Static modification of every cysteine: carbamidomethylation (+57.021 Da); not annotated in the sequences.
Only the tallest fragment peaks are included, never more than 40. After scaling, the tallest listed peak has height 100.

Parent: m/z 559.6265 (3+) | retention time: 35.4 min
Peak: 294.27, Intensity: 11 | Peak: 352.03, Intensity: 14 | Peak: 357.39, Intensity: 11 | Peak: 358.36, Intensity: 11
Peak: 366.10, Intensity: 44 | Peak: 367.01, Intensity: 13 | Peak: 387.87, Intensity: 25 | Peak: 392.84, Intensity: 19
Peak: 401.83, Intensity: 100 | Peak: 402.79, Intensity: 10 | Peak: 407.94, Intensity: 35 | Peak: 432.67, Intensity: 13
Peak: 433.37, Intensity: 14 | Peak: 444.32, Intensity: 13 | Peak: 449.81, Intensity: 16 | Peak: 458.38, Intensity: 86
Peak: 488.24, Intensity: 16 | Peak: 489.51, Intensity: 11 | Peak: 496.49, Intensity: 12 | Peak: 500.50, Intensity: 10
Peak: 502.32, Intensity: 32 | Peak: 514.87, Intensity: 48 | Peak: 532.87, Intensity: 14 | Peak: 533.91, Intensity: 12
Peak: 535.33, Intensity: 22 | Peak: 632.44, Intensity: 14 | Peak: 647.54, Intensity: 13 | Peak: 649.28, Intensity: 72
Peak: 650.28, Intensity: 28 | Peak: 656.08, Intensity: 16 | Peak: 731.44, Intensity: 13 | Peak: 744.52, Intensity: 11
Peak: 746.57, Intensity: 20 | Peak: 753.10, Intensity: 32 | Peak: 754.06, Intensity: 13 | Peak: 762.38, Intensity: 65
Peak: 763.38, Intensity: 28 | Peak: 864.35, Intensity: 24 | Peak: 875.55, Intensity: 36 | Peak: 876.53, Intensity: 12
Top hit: TAGHINHALLNSCLR
P(correct): 99%
Molecular formula: C70H117N25O21S; Monoisotopic mass: 1675.8577 Da; Mass error: +0.0 ppm; Explained intensity: 66%; Backbone bonds with an ion: 7 of 14; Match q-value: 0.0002; From protein: Short-chain dehydrogenase (TCDM_14510, V5B6S6); Species: Trypanosoma cruzi; Residues the ladder does not order: T1-A2, G3-H4, I5-H7, S12-R15
Ion assignments:
b7-H2O 2+	357.39
b7 2+	366.10
b8-H2O 2+	392.84
b8 2+	401.83
b9 2+	458.38
y13 3+	502.32
b10 2+	514.87
y4	535.33
y5	649.28
y5 isotope	650.28
y11 2+	656.08
b7	731.44
y13 2+	753.10
y6	762.38
y6 isotope	763.38
y7	875.55
y7 isotope	876.53

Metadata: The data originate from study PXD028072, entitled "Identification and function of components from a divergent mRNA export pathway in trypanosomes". Origin (species): Trypanosoma cruzi Dm28c. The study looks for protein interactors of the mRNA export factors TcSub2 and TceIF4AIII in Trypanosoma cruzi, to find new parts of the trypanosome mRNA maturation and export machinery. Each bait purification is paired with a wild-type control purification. Recorded for this sample: strain: Dm28c; genotype: wild type. Digested with trypsin. Instrument used: LTQ Orbitrap XL ETD. The fragment scans are low resolution (about ±0.5 m/z).